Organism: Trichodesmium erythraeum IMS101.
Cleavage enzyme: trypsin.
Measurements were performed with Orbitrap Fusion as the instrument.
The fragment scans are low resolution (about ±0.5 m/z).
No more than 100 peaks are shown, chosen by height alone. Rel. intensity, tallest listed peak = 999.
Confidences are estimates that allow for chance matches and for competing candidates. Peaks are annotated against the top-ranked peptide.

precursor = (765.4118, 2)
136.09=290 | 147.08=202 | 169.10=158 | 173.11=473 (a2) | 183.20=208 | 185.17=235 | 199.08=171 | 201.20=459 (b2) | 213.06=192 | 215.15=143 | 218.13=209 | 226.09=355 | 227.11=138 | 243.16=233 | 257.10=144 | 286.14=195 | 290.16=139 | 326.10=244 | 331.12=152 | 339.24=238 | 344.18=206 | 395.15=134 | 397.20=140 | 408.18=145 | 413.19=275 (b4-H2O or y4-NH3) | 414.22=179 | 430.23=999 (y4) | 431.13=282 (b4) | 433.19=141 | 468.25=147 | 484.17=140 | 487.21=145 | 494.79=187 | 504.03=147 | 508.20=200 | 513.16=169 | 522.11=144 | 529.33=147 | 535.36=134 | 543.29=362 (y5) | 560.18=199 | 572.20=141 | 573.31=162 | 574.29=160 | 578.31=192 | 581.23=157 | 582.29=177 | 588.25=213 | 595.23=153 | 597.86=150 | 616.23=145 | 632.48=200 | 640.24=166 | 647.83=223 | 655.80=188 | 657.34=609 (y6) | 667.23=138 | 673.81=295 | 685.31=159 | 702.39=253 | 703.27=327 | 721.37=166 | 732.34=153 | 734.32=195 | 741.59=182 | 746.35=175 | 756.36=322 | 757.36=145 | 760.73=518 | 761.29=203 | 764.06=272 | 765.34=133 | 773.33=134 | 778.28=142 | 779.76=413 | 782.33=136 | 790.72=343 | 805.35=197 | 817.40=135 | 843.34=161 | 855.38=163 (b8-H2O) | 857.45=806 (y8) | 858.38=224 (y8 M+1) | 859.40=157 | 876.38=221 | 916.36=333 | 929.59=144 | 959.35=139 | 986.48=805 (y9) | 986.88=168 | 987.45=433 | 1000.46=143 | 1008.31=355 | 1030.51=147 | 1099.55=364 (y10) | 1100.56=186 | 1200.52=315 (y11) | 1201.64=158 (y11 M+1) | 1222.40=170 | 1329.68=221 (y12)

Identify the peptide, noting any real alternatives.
{"SIETLETVNIPASR": "confident"}

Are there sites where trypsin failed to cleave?
No missed cleavages.

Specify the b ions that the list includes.
b2 and b4.

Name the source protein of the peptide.
ABC transporter related (Tery_2656, Q111H4), residues 133 to 146.